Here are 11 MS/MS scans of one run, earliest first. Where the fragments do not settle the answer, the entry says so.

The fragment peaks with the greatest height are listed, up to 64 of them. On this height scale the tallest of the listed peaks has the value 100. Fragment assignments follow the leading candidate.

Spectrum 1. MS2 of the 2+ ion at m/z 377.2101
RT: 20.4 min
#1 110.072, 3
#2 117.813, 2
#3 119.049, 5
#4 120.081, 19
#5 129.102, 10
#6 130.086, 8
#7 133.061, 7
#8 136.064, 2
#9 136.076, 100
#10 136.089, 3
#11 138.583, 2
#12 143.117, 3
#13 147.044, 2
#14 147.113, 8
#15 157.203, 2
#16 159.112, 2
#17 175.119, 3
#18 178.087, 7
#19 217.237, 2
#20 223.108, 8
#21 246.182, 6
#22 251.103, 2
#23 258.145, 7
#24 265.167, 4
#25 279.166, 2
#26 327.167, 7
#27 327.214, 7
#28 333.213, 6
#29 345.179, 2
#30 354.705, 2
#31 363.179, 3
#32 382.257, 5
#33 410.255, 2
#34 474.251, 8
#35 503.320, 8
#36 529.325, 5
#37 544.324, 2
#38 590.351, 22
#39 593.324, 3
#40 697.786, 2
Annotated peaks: 129.102 = y1-H2O, 130.086 = y1-NH3, 136.076 = immonium Y, 147.113 = y1, 223.108 = a2, 246.182 = y2, 251.103 = b2, 258.145 = SGL internal, 333.213 = y3, 345.179 = SGLS internal, 503.320 = y5, 590.351 = y6
Ranked matches:
#1 YSGLSVK (confidence 98%)
Monoisotopic mass: 752.4069 Da | Peptide ends: one end was not made by the enzyme

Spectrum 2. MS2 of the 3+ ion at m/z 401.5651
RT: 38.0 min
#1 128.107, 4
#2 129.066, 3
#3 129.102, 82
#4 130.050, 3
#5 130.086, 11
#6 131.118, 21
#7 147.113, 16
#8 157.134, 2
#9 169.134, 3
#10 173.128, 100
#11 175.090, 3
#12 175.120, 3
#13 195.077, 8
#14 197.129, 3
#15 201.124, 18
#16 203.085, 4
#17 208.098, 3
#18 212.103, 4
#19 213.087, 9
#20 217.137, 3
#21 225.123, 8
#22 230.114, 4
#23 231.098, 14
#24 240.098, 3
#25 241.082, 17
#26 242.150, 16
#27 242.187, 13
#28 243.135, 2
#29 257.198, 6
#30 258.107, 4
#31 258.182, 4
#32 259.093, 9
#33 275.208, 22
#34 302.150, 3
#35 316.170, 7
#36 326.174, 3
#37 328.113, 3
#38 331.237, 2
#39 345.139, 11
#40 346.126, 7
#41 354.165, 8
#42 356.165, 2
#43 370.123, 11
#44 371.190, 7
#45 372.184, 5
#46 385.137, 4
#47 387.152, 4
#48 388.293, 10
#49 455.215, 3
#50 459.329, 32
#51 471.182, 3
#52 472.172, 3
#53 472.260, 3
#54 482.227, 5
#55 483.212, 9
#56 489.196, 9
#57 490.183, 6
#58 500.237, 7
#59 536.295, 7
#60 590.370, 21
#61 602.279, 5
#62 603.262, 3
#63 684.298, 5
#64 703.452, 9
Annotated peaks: 129.102 = y1-H2O, 130.086 = y1-NH3, 147.113 = y1, 225.123 = b2-NH3, 242.150 = b2, 257.198 = y2-H2O, 258.182 = y2-NH3, 275.208 = y2, 316.170 = LMA internal, 354.165 = b3-NH3, 371.190 = b3, 387.152 = QEE internal, 388.293 = y3, 459.329 = y4, 482.227 = b4-H2O, 483.212 = b4-NH3, 500.237 = b4, 536.295 = y9-H2O^2, 590.370 = y5, 703.452 = y6
Ranked matches:
#1 LQEELMALKK (confidence 99%)
Monoisotopic mass: 1201.6740 Da | Peptide ends: one end was not made by the enzyme

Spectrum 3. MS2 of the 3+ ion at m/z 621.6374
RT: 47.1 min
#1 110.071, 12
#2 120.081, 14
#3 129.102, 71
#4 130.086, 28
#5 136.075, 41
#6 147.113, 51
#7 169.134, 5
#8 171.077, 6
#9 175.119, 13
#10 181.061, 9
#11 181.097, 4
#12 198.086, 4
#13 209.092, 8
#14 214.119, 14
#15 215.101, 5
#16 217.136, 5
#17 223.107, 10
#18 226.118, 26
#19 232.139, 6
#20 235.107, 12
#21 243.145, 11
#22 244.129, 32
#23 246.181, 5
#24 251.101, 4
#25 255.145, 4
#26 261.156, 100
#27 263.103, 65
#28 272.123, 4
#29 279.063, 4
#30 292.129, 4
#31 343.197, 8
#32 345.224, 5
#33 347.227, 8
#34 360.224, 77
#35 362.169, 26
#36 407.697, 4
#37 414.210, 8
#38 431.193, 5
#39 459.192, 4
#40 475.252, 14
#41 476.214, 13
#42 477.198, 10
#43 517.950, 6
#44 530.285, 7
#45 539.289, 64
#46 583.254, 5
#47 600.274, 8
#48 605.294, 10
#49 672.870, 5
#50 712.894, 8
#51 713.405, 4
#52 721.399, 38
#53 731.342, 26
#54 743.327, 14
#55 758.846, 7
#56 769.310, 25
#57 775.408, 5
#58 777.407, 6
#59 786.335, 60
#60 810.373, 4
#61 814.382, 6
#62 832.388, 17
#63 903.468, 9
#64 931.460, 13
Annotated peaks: 129.102 = y1-H2O, 130.086 = y1-NH3, 136.075 = immonium Y, 147.113 = y1, 246.181 = y2, 292.129 = b5-NH3^2, 347.227 = y3, 414.210 = b3, 530.285 = y9-H2O^2, 539.289 = y9^2, 600.274 = b5, 758.846 = b13^2, 769.310 = b7-NH3, 786.335 = b7
Ranked matches:
#1 [+43.0058]-RVDADADPRQYADTVK (confidence 35%)

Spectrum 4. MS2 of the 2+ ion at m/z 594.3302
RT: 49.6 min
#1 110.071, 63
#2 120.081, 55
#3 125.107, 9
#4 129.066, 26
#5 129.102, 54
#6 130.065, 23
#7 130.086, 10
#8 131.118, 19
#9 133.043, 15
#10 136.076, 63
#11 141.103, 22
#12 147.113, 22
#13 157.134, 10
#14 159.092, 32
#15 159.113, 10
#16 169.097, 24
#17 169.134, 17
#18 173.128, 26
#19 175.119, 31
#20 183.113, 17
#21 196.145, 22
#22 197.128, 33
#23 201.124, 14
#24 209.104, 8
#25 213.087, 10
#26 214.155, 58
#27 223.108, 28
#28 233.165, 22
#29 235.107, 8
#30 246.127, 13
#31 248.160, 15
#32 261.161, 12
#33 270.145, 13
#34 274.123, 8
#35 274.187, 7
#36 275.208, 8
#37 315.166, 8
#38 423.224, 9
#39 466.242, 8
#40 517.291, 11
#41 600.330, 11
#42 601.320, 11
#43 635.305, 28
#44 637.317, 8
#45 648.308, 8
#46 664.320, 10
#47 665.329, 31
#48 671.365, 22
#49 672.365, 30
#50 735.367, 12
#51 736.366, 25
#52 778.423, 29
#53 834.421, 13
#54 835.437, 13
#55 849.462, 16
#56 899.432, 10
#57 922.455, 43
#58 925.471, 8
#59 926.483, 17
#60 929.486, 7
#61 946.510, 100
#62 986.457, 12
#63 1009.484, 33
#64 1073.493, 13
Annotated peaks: 136.076 = immonium Y, 175.119 = y1, 214.155 = a2, 466.242 = y4, 648.308 = y6-NH3, 665.329 = y6, 778.423 = y7, 849.462 = y8, 929.486 = y9-NH3, 946.510 = y9
Ranked matches:
#1 QIPALAQAGYR (confidence 99%)
Monoisotopic mass: 1186.6459 Da | Peptide ends: one end was not made by the enzyme

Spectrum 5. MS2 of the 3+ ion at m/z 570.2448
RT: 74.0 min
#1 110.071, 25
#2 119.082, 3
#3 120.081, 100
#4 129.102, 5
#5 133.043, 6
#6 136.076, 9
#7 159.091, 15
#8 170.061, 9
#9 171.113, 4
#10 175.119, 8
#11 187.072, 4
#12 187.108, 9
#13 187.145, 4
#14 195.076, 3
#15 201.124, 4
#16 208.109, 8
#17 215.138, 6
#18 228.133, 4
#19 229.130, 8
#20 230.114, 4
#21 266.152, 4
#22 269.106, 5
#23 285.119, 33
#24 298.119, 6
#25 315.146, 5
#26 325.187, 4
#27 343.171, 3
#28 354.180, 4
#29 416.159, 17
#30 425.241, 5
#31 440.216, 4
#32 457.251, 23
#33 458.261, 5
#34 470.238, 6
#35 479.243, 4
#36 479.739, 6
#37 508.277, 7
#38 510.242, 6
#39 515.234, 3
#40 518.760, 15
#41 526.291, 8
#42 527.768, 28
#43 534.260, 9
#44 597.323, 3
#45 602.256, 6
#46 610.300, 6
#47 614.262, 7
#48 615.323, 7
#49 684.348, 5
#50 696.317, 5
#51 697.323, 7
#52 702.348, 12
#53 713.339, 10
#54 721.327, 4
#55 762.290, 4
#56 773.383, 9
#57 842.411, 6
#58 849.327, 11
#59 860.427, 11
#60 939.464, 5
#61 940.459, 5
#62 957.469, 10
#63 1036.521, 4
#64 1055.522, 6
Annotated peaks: 110.071 = immonium H, 120.081 = immonium F, 133.043 = immonium C(cam), 159.091 = immonium W, 187.108 = SV internal, 269.106 = MH internal, 285.119 = y2, 298.119 = b2-NH3, 315.146 = b2, 416.159 = y3, 515.234 = y4, 602.256 = y5, 614.262 = b5, 696.317 = b6-NH3, 713.339 = b6, 762.290 = y6, 842.411 = b7-H2O, 849.327 = y7
Ranked matches:
#1 WQQGNVFSC[+57.0215]SVMHE (confidence 99%)
Monoisotopic mass: 1707.7134 Da | Peptide ends: one end was not made by the enzyme

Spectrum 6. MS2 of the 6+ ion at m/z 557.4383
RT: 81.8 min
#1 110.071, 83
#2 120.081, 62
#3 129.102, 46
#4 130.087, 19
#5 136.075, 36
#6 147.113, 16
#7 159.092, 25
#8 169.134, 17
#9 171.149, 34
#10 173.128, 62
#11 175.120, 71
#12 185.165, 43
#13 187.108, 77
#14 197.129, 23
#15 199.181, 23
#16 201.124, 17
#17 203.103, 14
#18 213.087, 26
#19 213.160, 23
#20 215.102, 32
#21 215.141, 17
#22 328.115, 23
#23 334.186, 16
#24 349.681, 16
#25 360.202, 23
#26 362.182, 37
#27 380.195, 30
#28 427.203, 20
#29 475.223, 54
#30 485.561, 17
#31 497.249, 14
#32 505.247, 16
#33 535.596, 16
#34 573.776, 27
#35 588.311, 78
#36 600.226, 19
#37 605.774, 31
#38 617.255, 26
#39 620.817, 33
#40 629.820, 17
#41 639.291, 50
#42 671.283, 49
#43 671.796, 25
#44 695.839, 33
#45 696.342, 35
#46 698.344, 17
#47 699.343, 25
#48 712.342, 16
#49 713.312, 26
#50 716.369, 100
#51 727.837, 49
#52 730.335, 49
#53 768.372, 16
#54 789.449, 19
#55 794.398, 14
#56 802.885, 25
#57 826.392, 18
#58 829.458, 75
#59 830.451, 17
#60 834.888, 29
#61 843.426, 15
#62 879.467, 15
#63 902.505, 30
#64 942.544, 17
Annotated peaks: 110.071 = immonium H, 175.120 = y1, 215.141 = a2, 328.115 = PDD internal, 334.186 = HPV internal, 362.182 = b3-H2O, 380.195 = b3, 427.203 = y3, 485.561 = y11^3, 573.776 = y9-CH4SO^2, 605.774 = y9^2, 620.817 = b11-H2O^2, 629.820 = b11^2, 695.839 = y11-CH4SO^2, 696.342 = y11-CH4SO^2 iso1, 698.344 = y5, 699.343 = y5 iso1, 727.837 = y11^2, 768.372 = y12-H2O^2, 802.885 = y13-CH4SO^2, 834.888 = y13^2
Ranked matches:
#1 ELHPVLKNPDDPDTVDVIMHM[+15.9949]LDRDHDR with an M+1 precursor (confidence 80%)
#2 ELHPVLKNPDDPDTVDVIM[+15.9949]HMLDRDHDR with an M+1 precursor (confidence 5%)

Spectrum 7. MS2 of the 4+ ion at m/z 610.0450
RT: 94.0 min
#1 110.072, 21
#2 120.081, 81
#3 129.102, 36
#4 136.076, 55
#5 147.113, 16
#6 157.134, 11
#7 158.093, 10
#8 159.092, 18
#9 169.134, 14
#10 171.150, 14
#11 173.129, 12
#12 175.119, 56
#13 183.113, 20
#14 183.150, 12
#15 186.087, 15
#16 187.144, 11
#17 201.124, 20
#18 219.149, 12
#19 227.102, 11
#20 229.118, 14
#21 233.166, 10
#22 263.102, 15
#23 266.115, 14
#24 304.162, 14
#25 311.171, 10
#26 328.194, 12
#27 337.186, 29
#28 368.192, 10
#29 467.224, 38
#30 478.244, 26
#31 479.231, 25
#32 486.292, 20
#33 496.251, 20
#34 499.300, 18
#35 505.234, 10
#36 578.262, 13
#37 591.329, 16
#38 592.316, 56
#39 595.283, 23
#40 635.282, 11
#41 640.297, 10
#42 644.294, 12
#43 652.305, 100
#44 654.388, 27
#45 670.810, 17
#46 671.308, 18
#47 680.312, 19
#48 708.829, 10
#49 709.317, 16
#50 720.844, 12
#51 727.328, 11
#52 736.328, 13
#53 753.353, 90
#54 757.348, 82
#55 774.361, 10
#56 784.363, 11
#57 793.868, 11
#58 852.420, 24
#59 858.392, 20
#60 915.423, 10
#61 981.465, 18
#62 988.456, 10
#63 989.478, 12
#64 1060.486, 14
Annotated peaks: 136.076 = immonium Y, 158.093 = a2, 173.129 = LS-CO internal, 175.119 = y1, 183.113 = LS-H2O internal, 186.087 = b2, 201.124 = LS internal, 229.118 = VE internal, 266.115 = b3-NH3, 304.162 = y2, 311.171 = PVN internal, 368.192 = GPVN internal, 467.224 = y3, 478.244 = b5-H2O, 479.231 = b5-NH3, 496.251 = b5, 578.262 = y4-NH3, 591.329 = b6-H2O, 592.316 = b6-NH3, 595.283 = y4, 635.282 = y5-NH3, 652.305 = y5, 708.829 = y12^2, 736.328 = y6-NH3, 753.353 = y6, 757.348 = y13^2, 852.420 = y7, 981.465 = y8
Ranked matches:
#1 QGPVNLLSDPEQGVEVTGQYER and a sodium ion in place of a proton (+21.982 Da), position not fixed by the fragments (confidence 90%)

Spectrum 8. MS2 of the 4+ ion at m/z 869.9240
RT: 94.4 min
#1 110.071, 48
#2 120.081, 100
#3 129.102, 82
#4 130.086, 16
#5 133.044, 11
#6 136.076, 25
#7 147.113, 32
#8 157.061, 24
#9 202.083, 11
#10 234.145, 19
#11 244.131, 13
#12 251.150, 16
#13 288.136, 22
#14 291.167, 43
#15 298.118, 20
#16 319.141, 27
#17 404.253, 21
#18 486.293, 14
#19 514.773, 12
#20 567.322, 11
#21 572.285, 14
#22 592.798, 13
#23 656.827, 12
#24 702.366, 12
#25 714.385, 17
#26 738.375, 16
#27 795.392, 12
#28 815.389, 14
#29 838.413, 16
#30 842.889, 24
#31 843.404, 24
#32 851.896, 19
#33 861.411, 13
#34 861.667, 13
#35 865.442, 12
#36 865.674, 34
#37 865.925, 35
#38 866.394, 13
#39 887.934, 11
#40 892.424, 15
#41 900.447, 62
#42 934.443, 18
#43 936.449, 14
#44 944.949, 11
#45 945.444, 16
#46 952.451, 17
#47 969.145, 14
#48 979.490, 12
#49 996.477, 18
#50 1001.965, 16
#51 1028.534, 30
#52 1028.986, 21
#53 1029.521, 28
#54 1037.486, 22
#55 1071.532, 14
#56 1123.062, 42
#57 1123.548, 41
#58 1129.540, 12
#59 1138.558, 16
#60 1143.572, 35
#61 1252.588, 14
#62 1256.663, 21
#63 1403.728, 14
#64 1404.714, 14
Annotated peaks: 110.071 = immonium H, 120.081 = immonium F, 129.102 = y1-H2O, 130.086 = y1-NH3, 136.076 = immonium Y, 147.113 = y1, 202.083 = SN internal, 234.145 = y2, 244.131 = DK internal, 251.150 = LH internal, 288.136 = a2, 291.167 = y3, 298.118 = b2-H2O, 404.253 = y4, 514.773 = y9^2, 567.322 = y5, 572.285 = y10^2, 592.798 = b9-H2O^2, 656.827 = b10-H2O^2, 702.366 = y12^2, 714.385 = y6, 815.389 = b6, 838.413 = y15^2, 842.889 = b13-H2O^2, 851.896 = b13^2, 865.674 = parent-NH3^4, 865.925 = parent-NH3^4 iso1, 892.424 = b14-H2O^2, 900.447 = y8, 934.443 = b7-H2O, 936.449 = b15-NH3^2, 944.949 = b15^2, 945.444 = b15^2 iso1, 952.451 = b7, 1001.965 = b16^2, 1028.534 = y9, 1028.986 = b17-NH3^2, 1037.486 = b17^2, 1129.540 = y20-NH3^2, 1143.572 = y10, 1256.663 = y11, 1403.728 = y12
Ranked matches:
#1 EWEKELHHLQEQN[+0.9840]VSNAFLDKGEFYIGSK (confidence 65%)
#2 EWEKELHHLQ[+0.9840]EQNVSNAFLDKGEFYIGSK (confidence 20%)
#3 EWEKELHHLQEQ[+0.9840]NVSNAFLDKGEFYIGSK (confidence 15%)

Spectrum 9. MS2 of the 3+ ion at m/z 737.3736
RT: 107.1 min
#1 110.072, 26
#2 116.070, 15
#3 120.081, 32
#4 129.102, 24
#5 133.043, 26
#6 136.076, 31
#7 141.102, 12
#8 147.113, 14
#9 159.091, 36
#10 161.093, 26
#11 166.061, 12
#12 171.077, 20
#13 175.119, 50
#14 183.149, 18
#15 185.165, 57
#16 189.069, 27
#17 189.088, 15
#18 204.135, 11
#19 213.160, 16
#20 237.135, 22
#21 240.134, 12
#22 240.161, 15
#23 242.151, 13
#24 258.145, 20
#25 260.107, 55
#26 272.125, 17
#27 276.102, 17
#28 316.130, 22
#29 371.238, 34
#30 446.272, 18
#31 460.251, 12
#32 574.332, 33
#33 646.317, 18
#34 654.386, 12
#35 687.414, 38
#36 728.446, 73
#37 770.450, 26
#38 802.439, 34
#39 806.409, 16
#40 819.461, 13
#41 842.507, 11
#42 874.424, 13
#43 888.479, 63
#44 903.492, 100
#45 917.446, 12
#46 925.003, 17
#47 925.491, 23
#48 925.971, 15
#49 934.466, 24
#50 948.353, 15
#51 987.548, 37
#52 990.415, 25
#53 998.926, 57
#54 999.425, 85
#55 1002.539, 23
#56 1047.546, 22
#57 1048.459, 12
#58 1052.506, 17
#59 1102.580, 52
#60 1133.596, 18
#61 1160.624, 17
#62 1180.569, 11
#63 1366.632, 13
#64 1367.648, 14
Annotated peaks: 129.102 = y1-H2O, 147.113 = y1, 159.091 = immonium W, 161.093 = a2, 171.077 = b2-H2O, 189.088 = b2, 204.135 = y2, 272.125 = b3-H2O, 460.251 = y5, 646.317 = y7, 925.491 = y18^2, 1052.506 = y11, 1180.569 = y12, 1366.632 = y13
Ranked matches:
#1 TSTASGLLLWQGVEVGEAGQGK with a sodium ion in place of a proton (+21.982 Da); the site is not settled (confidence 40%)

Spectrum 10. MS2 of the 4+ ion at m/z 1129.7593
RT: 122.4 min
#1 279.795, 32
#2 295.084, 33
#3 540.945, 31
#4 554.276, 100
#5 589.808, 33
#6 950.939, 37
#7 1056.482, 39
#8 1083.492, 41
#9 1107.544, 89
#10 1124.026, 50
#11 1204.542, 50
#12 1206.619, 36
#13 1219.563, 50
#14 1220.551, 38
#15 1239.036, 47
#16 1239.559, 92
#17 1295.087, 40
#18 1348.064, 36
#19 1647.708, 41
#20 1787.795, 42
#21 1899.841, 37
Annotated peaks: 554.276 = b9^2, 950.939 = y15^2, 1083.492 = y9, 1107.544 = b9, 1124.026 = y18^2, 1206.619 = b10, 1220.551 = y10, 1239.559 = y20^2, 1295.087 = y21-NH3^2, 1787.795 = y14
Ranked matches:
#1 KRYN[+0.9840]LTSQDVGSGTSNNSQAC[+57.0215]AQFLEQYFHDSDLAQ[+0.9840]FMR (confidence 30%)
#2 KR[+0.9840]YNLTSQDVGSGTSNNSQAC[+57.0215]AQFLEQYFHDSDLAQ[+0.9840]FMR (confidence 10%)
#3 KRYNLTSQ[+0.9840]DVGSGTSNNSQAC[+57.0215]AQFLEQYFHDSDLAQ[+0.9840]FMR (confidence 10%)

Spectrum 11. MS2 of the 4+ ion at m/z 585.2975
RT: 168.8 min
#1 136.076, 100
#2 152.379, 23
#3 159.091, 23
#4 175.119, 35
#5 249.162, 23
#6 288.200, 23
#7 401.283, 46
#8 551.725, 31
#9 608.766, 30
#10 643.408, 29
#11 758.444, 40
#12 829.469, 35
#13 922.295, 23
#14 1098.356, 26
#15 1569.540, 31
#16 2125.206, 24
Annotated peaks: 136.076 = immonium Y, 175.119 = y1, 288.200 = y2, 401.283 = y3, 551.725 = b10-NH3^2, 643.408 = y5, 829.469 = y7
Ranked matches:
#1 NETHATYSNTLYLADEIIIR with an M+1 precursor (confidence 75%)
#2 N[+0.9840]ETHATYSNTLYLADEIIIR (confidence 10%)
#3 NETHATYSN[+0.9840]TLYLADEIIIR (confidence 5%)

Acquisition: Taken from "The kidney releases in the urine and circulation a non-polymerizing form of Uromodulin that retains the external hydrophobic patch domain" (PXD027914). Organism: Homo sapiens. Sample conditions: material: urine; method: Orbitrap Exploris 480, FAIMS 3 compensation voltages, 180 min gradient. Cleavage enzyme: trypsin. Fragmentation method: HCD.